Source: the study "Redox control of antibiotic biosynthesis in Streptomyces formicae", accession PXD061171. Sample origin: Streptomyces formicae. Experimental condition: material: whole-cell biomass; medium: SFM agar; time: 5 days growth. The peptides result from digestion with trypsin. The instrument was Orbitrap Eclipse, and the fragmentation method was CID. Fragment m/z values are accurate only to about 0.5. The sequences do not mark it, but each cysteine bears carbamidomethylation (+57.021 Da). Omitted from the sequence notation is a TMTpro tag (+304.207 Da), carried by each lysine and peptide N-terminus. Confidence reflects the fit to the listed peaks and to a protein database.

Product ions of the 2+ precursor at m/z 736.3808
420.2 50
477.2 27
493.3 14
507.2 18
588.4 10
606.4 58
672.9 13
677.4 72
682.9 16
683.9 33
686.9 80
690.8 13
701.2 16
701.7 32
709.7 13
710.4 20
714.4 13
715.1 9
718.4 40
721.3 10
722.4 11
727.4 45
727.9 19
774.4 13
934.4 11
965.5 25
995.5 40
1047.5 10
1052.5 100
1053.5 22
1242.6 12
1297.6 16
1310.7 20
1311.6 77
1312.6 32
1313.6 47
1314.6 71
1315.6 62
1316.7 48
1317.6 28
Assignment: DSPGICLYSR 0.99
Elemental formula: C57[13C]7H103N15[15N]2O20S
Share of listed intensity explained: 24%
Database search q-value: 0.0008
From protein: Beta-ketoacyl-[acyl-carrier-protein] synthase III C-terminal domain-containing protein (KY5_7193c, A0A291QKJ0)
Precursor neutral mass: 1470.747 Da
Marked peaks: b_1 (420.2) | b_2 (507.2) | precursor-H2O++ (727.4) | b_5 (774.4) | b_6 (934.4) | y_8 (965.5) | b_7 (1047.5) | y_9 (1052.5) | y_9 isotope (1053.5) | b_9 (1297.6)